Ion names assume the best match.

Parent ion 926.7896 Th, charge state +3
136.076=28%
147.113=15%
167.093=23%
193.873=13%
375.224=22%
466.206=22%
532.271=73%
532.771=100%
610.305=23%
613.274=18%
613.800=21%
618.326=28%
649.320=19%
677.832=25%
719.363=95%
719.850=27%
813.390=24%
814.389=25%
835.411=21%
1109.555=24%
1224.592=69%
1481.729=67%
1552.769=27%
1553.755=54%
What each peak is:
y1: 147.113
y3: 375.224
y5: 618.326
y9: 1109.555
y10: 1224.592
y13: 1481.729
y14: 1552.769
b4: 466.206
b5: 613.274
b7: 813.390
b9++: 532.271
b10++: 613.800
b11++: 649.320
b12++: 677.832
b15++: 835.411
immonium Y: 136.076
b7 iso1: 814.389
First choice: AEAH(+57.02)FSLIHYAGTVDYNITGWLDK, probability 0.35; else (+57.02)-AEAHFSLIHYAGTVDYNITGWLDK, probability 0.30; else AE(+57.02)AHFSLIHYAGTVDYNITGWLDK, probability 0.05
Too few site-determining ions to place the modification firmly.
Observed mass: 2777.347 Da

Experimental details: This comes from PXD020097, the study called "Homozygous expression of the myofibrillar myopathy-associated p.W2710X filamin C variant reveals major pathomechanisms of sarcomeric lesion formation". Sample organism: Mus musculus. Sample conditions: material: soleus muscle fiber sarcoplasm, laser-microdissected; extract: tryptic digest. The proteins were cleaved with trypsin. Instrument = Q Exactive.